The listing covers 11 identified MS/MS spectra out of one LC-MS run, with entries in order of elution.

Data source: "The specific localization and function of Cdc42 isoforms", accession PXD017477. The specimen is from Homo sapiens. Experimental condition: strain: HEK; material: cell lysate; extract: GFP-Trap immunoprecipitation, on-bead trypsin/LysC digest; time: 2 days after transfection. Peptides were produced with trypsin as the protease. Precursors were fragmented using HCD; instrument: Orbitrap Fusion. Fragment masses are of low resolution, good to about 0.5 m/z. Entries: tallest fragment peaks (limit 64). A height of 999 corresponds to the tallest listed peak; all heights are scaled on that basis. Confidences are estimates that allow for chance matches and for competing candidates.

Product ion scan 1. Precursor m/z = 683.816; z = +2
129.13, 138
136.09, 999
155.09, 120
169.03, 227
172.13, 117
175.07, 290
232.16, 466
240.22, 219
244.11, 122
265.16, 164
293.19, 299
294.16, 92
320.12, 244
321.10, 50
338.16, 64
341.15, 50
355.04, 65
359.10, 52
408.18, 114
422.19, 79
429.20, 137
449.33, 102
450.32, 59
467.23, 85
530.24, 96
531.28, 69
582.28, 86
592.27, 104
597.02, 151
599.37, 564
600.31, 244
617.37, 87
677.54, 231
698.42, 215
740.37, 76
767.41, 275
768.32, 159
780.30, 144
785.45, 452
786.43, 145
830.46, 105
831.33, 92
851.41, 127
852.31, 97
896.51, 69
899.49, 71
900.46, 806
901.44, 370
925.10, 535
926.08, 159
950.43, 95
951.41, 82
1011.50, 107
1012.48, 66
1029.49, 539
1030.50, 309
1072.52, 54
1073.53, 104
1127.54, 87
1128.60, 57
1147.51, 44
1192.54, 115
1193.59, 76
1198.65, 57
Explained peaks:
m/z 175.07: y1
m/z 338.16: y2
m/z 341.15: y5^2
m/z 896.51: y7
m/z 530.24: y8^2
m/z 599.37: b5
m/z 1029.49: b9
m/z 1192.54: b10
m/z 597.02: b10^2
m/z 320.12: y2-H2O
m/z 582.28: b5-NH3
m/z 1011.50: b9-H2O
m/z 136.09: immonium Y
m/z 600.31: b5 13C
m/z 1030.50: b9 13C
m/z 1193.59: b10 13C
Rank 1: CFGYQSKSQYR [90%]
Precursor neutral mass: 1365.617 Da

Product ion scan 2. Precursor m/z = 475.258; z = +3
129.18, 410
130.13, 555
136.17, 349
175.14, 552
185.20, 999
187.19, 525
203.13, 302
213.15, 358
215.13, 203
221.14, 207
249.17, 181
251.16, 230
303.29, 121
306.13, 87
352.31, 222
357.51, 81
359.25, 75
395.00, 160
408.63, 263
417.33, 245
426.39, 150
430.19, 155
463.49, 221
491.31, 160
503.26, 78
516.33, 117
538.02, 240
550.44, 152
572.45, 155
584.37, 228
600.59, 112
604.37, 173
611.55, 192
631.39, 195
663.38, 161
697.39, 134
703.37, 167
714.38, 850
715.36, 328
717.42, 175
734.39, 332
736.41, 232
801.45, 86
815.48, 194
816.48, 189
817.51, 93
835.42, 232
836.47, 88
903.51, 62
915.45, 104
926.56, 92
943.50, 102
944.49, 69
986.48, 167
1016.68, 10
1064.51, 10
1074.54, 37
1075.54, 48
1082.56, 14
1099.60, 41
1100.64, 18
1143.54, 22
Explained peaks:
m/z 503.26: y4
m/z 631.39: y5
m/z 249.17: y6^3
m/z 815.48: y7
m/z 408.63: y7^2
m/z 943.50: y8
m/z 1074.54: y9
m/z 538.02: y9^2
m/z 359.25: y9^3
m/z 611.55: y10^2
m/z 203.13: b2
m/z 129.18: y1-H2O
m/z 926.56: y8-NH3
m/z 185.20: b2-H2O
m/z 903.51: b8-H2O
m/z 175.14: a2
m/z 944.49: y8 13C
Rank 1: TTFMQAIKENIK [99%]
Precursor neutral mass: 1422.752 Da

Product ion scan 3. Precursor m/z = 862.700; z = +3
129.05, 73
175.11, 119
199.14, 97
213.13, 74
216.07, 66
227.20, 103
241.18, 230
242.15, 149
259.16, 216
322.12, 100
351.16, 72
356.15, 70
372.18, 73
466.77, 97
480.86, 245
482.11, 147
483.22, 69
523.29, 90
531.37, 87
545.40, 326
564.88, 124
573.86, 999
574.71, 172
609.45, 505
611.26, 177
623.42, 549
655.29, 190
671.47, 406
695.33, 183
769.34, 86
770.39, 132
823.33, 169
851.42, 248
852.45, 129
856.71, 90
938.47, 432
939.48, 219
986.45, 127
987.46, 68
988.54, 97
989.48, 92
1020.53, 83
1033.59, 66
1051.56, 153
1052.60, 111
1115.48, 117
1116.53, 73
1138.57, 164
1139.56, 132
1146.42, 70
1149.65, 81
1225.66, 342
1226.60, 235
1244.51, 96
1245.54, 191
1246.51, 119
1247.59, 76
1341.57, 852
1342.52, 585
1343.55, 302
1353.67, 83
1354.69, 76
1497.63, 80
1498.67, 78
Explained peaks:
m/z 175.11: y1
m/z 322.12: y2
m/z 655.29: y5
m/z 770.39: y6
m/z 986.45: y8
m/z 1115.48: y9
m/z 1244.51: y10
m/z 1341.57: y11
m/z 671.47: y11^2
m/z 1497.63: y13
m/z 988.54: y17^2
m/z 241.18: b2
m/z 482.11: b4
m/z 611.26: b5
m/z 823.33: b7
m/z 480.86: b8^2
m/z 545.40: b9^2
m/z 1146.42: b10
m/z 573.86: b10^2
m/z 1245.54: b11
m/z 623.42: b11^2
m/z 851.42: b15^2
m/z 351.16: b3-H2O
m/z 213.13: a2
m/z 856.71: prec-H2O^3
m/z 987.46: y8 13C
m/z 1116.53: y9 13C
m/z 1246.51: b11 13C
m/z 1342.52: y11 13C
m/z 1498.67: y13 13C
Rank 1: HCQLEPDHEGVPEETDDFGEFR [90%]
Precursor neutral mass: 2585.078 Da

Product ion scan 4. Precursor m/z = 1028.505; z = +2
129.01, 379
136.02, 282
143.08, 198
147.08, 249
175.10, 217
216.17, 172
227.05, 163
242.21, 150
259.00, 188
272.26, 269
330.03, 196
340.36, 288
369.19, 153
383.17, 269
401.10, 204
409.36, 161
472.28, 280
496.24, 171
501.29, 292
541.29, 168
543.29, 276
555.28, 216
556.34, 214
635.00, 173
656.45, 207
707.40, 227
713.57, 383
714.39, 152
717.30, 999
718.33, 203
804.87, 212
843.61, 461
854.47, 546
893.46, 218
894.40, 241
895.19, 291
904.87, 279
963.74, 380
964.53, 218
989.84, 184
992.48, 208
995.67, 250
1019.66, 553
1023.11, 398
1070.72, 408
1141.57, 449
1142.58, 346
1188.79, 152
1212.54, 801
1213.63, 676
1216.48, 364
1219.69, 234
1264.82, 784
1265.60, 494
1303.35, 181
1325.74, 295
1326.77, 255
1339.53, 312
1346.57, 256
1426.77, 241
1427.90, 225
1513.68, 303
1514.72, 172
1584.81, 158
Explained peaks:
m/z 147.08: y1
m/z 717.30: y6
m/z 854.47: y7
m/z 1141.57: y10
m/z 1212.54: y11
m/z 1325.74: y12
m/z 1426.77: y13
m/z 1513.68: y14
m/z 1584.81: y15
m/z 143.08: b2
m/z 272.26: b3
m/z 401.10: b4
m/z 472.28: b5
m/z 543.29: b6
m/z 1339.53: b14
m/z 129.01: y1-H2O
m/z 242.21: y2-H2O
m/z 383.17: b4-H2O
m/z 1019.66: prec-H2O^2
m/z 718.33: y6 13C
m/z 1142.58: y10 13C
m/z 1213.63: y11 13C
m/z 1326.77: y12 13C
m/z 1427.90: y13 13C
m/z 1514.72: y14 13C
Rank 1: AAEEAASTLASSIHPEQCIK [90%]
Precursor neutral mass: 2054.995 Da

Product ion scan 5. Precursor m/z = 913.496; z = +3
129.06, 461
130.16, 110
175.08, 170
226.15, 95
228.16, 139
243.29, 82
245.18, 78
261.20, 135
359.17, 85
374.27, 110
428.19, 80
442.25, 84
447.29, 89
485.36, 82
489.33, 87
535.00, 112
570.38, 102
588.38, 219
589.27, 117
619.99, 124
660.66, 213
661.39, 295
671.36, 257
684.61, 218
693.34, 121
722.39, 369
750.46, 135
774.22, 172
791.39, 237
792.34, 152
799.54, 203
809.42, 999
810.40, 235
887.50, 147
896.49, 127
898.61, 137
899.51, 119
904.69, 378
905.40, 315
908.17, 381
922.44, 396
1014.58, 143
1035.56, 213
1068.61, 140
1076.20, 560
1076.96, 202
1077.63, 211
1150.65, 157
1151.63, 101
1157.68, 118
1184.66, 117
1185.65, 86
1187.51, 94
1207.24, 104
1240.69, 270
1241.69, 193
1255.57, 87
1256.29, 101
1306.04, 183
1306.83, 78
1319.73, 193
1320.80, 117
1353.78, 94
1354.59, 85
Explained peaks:
m/z 261.20: y2
m/z 374.27: y3
m/z 671.36: y6
m/z 799.54: y7
m/z 898.61: y8
m/z 1068.61: y10
m/z 535.00: y10^2
m/z 1240.69: y12
m/z 1353.78: y13
m/z 1076.20: y20^2
m/z 1255.57: y24^2
m/z 1306.04: y25^2
m/z 489.33: b5
m/z 245.18: b5^2
m/z 588.38: b6
m/z 1014.58: b10
m/z 619.99: b12^2
m/z 693.34: b13^2
m/z 722.39: b21^3
m/z 129.06: y1-H2O
m/z 428.19: y4-NH3
m/z 570.38: b6-H2O
m/z 1241.69: y12 13C
m/z 1354.59: y13 13C
Rank 1: KTGTTVPESIHSFIGDGLVKPEALNK [99%]
Precursor neutral mass: 2737.466 Da

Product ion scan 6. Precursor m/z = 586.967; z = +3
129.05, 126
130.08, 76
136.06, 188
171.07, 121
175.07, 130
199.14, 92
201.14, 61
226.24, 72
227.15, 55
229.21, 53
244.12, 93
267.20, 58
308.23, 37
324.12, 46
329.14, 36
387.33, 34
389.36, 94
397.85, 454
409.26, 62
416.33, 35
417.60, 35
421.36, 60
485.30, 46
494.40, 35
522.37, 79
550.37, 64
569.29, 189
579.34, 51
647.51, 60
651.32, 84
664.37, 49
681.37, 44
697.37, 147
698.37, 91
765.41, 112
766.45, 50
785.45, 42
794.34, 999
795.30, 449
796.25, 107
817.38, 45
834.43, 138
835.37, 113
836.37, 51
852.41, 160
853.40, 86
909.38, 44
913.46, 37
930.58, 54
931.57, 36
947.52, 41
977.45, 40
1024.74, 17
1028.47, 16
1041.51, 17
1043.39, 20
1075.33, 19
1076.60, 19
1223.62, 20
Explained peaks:
m/z 175.07: y1
m/z 569.29: y4
m/z 697.37: y5
m/z 794.34: y6
m/z 397.85: y6^2
m/z 199.14: b2
m/z 409.26: b4
m/z 522.37: b5
m/z 651.32: b6
m/z 765.41: b7
m/z 852.41: b8
m/z 647.51: b12^2
m/z 977.45: y8-NH3
m/z 834.43: b8-H2O
m/z 947.52: b9-H2O
m/z 171.07: a2
m/z 136.06: immonium Y
m/z 766.45: b7 13C
m/z 795.30: y6 13C
m/z 853.40: b8 13C
Rank 1: TPPLLENSLPQCYQR [90%]
Precursor neutral mass: 1757.879 Da

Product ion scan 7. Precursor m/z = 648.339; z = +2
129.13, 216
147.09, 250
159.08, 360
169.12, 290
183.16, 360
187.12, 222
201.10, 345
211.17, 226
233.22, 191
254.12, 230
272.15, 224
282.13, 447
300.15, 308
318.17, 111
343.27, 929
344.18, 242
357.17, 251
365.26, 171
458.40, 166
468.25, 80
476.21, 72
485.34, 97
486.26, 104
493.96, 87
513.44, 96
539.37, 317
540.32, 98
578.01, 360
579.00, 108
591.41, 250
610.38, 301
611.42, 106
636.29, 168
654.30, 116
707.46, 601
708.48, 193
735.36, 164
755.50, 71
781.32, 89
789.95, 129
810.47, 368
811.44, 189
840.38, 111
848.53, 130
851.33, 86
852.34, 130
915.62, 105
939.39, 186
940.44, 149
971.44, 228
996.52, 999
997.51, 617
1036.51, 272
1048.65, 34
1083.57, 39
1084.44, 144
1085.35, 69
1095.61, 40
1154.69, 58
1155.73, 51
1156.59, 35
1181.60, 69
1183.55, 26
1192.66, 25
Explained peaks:
m/z 147.09: y1
m/z 343.27: y3
m/z 539.37: y5
m/z 610.38: y6
m/z 707.46: y7
m/z 810.47: y8
m/z 939.39: y9
m/z 996.52: y10
m/z 1095.61: y11
m/z 201.10: b2
m/z 300.15: b3
m/z 357.17: b4
m/z 486.26: b5
m/z 129.13: y1-H2O
m/z 183.16: b2-H2O
m/z 282.13: b3-H2O
m/z 468.25: b5-H2O
m/z 272.15: a3
m/z 540.32: y5 13C
m/z 611.42: y6 13C
m/z 708.48: y7 13C
m/z 811.44: y8 13C
m/z 997.51: y10 13C
Rank 1: [+42.0106]-ASVGECPAPVPVK [90%]
Precursor neutral mass: 1294.663 Da

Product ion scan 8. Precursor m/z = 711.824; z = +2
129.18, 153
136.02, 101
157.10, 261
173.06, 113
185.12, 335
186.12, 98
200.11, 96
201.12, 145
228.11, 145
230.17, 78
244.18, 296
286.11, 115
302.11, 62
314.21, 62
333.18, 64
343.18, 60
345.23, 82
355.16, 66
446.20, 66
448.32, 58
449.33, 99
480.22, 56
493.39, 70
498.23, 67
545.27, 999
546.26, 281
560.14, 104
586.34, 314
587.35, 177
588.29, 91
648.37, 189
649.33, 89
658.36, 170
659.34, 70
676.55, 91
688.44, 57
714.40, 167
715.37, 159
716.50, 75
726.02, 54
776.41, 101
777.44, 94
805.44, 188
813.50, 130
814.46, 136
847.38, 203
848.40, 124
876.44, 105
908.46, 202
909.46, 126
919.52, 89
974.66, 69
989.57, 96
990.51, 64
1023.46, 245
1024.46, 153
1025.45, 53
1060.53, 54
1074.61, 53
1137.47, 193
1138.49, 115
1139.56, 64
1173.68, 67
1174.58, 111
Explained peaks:
m/z 244.18: y2
m/z 345.23: y3
m/z 448.32: y4
m/z 545.27: y5
m/z 658.36: y6
m/z 805.44: y7
m/z 908.46: y8
m/z 1023.46: y9
m/z 1137.47: y10
m/z 173.06: b2
m/z 286.11: b3
m/z 129.18: y1-H2O
m/z 498.23: b5-NH3
m/z 1060.53: b10-H2O
m/z 546.26: y5 13C
m/z 659.34: y6 13C
m/z 909.46: y8 13C
m/z 1024.46: y9 13C
m/z 1138.49: y10 13C
Rank 1: GDLNDCFIPCTPK [90%]
Precursor neutral mass: 1421.633 Da

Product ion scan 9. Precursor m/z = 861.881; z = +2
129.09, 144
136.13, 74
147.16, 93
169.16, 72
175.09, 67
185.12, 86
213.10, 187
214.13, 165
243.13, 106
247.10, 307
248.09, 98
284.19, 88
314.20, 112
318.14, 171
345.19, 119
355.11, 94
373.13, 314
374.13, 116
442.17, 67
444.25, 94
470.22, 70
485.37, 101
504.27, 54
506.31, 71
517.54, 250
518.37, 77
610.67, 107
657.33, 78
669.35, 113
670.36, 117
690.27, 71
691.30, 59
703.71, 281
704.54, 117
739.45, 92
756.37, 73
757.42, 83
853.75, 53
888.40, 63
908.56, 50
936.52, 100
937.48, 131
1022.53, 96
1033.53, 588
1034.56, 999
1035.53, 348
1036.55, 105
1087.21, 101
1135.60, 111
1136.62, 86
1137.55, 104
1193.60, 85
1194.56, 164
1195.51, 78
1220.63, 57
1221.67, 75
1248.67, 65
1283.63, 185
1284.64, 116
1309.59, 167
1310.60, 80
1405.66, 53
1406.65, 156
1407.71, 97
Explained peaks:
m/z 147.16: y1
m/z 506.31: y4
m/z 669.35: y5
m/z 936.52: y8
m/z 1033.53: y9
m/z 517.54: y9^2
m/z 1193.60: y11
m/z 1405.66: y13
m/z 703.71: y13^2
m/z 247.10: b2
m/z 318.14: b3
m/z 690.27: b7
m/z 129.09: y1-H2O
m/z 937.48: b10-H2O
m/z 136.13: immonium Y
Rank 1: MDAPDGCPPAVYEVMK [90%]
Precursor neutral mass: 1721.747 Da

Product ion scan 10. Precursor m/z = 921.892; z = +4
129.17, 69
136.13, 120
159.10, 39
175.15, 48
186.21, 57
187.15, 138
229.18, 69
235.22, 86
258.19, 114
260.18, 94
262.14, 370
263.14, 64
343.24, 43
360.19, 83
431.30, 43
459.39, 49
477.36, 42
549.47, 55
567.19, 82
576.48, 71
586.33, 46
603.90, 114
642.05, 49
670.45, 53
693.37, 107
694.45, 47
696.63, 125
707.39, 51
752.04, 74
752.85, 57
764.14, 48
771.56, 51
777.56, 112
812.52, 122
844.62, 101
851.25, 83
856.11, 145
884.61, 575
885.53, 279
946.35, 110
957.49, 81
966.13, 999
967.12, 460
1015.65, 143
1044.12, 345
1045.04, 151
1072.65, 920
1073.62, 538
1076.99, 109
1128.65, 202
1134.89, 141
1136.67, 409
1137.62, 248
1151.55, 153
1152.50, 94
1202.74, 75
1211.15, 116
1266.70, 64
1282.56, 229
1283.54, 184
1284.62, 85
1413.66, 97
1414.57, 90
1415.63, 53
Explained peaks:
m/z 175.15: y1
m/z 262.14: y2
m/z 567.19: y5
m/z 946.35: y8
m/z 812.52: y14^2
m/z 856.11: y15^2
m/z 884.61: y16^2
m/z 966.13: y17^2
m/z 1015.65: y18^2
m/z 1044.12: y19^2
m/z 696.63: y19^3
m/z 1072.65: y20^2
m/z 1136.67: y21^2
m/z 229.18: b2
m/z 360.19: b3
m/z 459.39: b4
m/z 693.37: b6
m/z 1151.55: b10
m/z 576.48: b10^2
m/z 1282.56: b11
m/z 642.05: b11^2
m/z 707.39: b12^2
m/z 771.56: b13^2
m/z 431.30: a4
m/z 1413.66: b12 or b26^2
m/z 136.13: immonium Y
m/z 694.45: b6 13C
m/z 1152.50: b10 13C
m/z 1283.54: b11 13C
Rank 1: LDMVPHLETDMMQGGVYGSGGERYDSYESCDSR [90%]
Precursor neutral mass: 3683.539 Da

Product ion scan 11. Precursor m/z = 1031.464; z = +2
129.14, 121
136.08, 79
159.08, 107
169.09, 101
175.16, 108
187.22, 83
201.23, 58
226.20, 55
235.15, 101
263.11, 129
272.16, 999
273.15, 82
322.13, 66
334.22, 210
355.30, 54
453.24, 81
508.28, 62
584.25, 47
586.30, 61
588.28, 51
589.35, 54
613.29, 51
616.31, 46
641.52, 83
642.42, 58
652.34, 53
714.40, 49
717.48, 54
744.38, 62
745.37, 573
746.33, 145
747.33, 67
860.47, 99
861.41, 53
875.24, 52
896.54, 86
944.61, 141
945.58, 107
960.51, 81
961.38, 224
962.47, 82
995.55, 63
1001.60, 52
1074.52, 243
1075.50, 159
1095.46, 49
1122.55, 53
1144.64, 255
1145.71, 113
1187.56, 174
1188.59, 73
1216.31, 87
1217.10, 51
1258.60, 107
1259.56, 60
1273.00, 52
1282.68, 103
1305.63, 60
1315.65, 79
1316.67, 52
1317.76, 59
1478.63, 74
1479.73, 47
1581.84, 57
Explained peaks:
m/z 175.16: y1
m/z 272.16: y2
m/z 745.37: y6
m/z 860.47: y7
m/z 961.38: y8
m/z 1074.52: y9
m/z 1187.56: y10
m/z 1315.65: y11
m/z 1478.63: y12
m/z 1581.84: y13
m/z 263.11: b2
m/z 334.22: b3
m/z 584.25: b5
m/z 875.24: b7
m/z 1317.76: b11
m/z 235.15: a2
m/z 453.24: a4
m/z 136.08: immonium Y
m/z 746.33: y6 13C
m/z 861.41: y7 13C
m/z 962.47: y8 13C
m/z 1075.50: y9 13C
m/z 1188.59: y10 13C
m/z 1316.67: y11 13C
m/z 1479.73: y12 13C
Rank 1: MMAFCYQILTDPNFDPR [90%]
Precursor neutral mass: 2060.913 Da